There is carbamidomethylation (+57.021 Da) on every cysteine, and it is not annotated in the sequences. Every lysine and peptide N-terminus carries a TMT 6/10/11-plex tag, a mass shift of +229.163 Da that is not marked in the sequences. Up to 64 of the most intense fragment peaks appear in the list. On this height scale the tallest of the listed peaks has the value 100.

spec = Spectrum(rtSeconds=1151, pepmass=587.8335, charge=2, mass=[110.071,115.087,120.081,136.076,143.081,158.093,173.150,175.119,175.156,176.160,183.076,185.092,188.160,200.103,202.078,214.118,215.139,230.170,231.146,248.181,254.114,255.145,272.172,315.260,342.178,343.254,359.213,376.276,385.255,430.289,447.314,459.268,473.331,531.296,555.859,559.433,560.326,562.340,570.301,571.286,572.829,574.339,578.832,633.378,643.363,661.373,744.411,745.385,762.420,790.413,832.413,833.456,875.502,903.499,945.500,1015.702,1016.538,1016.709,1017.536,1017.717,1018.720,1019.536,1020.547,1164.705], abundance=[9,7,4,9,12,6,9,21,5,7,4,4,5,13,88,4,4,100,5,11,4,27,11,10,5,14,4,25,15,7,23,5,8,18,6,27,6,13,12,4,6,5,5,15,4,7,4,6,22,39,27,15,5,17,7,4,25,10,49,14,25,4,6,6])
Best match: ISGSSELPR
Probability: 99%
PTMs: only the fixed ones | Calculated mass: 1173.6556 Da | Error: -2.7 ppm | Share of listed intensity explained: 41% | Bond coverage: 7 of 8 | Observed mass: 1173.652 Da | Residues the ladder does not order: G3-S4
Interpreted peaks:
y(1)-NH3: 158.09
y(1): 175.12
tag ion: 230.17
y(2)-NH3: 255.15
y(2): 272.17
a(1): 315.26
b(1): 343.25
y(3): 385.26
b(2): 430.29
b(4): 574.34
p-H2O++: 578.83
a(5): 633.38
b(5)-H2O: 643.36
b(5): 661.37
y(7): 745.39
a(6): 762.42
b(6): 790.41
y(8): 832.41
a(7): 875.50
b(7): 903.50

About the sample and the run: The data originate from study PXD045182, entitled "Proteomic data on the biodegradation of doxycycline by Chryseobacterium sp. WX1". The sample was taken from Chryseobacterium sp. P567. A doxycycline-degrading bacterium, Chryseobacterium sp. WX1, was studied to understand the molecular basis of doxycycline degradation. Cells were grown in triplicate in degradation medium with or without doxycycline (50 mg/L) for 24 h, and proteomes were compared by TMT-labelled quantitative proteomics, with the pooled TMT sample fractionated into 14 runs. Recorded for this sample: strain: WX1; material: cells; time: 24 h; medium: doxycycline degradation medium. enzyme=trypsin. Note that the data were acquired on Orbitrap Exploris 480 with HCD fragmentation.